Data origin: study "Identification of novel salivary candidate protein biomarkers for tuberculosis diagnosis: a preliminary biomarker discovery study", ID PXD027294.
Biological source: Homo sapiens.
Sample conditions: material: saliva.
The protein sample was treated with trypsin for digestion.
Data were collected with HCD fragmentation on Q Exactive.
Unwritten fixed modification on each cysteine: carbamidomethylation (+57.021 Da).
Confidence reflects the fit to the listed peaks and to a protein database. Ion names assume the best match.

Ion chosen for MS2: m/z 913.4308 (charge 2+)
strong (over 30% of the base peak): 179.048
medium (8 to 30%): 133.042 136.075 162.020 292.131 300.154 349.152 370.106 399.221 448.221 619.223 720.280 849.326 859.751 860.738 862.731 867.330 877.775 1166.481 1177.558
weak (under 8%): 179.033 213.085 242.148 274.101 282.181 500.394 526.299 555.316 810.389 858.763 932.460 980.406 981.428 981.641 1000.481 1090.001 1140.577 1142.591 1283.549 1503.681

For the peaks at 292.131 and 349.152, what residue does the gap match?
Gap: 57.021 | Match: glycine (G) | Residue mass: 57.021

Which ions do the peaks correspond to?
133.042 is immonium C(cam), 179.048 is y1, 274.101 is b3, 292.131 is y2, 300.154 is internal IAD, 349.152 is y3, 399.221 is internal ADLV, 448.221 is y4, 619.223 is b6, 849.326 is b8-H2O, 867.330 is b8, 980.406 is b9, 1166.481 is b11

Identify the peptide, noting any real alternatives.
SGETEDTFIADLVVGLC, 0.99